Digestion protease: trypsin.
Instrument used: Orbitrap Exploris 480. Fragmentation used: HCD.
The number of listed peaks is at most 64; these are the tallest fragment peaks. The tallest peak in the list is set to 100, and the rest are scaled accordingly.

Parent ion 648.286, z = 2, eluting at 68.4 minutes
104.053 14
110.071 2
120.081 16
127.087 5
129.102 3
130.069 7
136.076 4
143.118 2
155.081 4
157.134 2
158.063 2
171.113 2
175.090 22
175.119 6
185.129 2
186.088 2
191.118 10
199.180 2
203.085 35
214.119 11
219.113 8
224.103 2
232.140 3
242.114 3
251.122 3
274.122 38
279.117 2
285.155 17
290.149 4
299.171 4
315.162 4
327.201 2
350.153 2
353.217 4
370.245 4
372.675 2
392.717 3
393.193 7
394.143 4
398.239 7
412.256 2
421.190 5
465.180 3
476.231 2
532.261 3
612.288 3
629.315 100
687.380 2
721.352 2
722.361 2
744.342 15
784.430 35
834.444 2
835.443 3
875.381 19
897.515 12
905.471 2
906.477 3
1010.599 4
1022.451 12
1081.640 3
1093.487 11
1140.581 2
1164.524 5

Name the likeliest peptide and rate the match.
MAAFMDPGGWGR (prob. 0.99)

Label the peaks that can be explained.
immonium M = 104.05, immonium F = 120.08, int. PG-CO = 127.09, int. PG = 155.08, a2 = 175.09, y1 = 175.12, int. AF-CO = 191.12, b2 = 203.09, int. AF = 219.11, y2 = 232.14, int. FM-CO = 251.12, b3 = 274.12, int. FM = 279.12, int. AAF = 290.15, y6++ = 315.16, int. AFM = 350.15, y7++ = 372.68, a4 = 393.19, int. FMD = 394.14, b4 = 421.19, int. AFMD = 465.18, y5 = 532.26, y6-NH3 = 612.29, y6 = 629.32, y7 = 744.34, y8 = 875.38, y9 = 1022.45, y10 = 1093.49, y11 = 1164.52

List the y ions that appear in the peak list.
y1, y2, y5, y6, y7, y8, y9, y10 and y11.

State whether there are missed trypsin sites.
The peptide contains none.

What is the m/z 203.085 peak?
m/z 203.085 is identified as b2, representing the first 2 residues (MA), charge 1+.

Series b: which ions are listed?
b2, b3 and b4.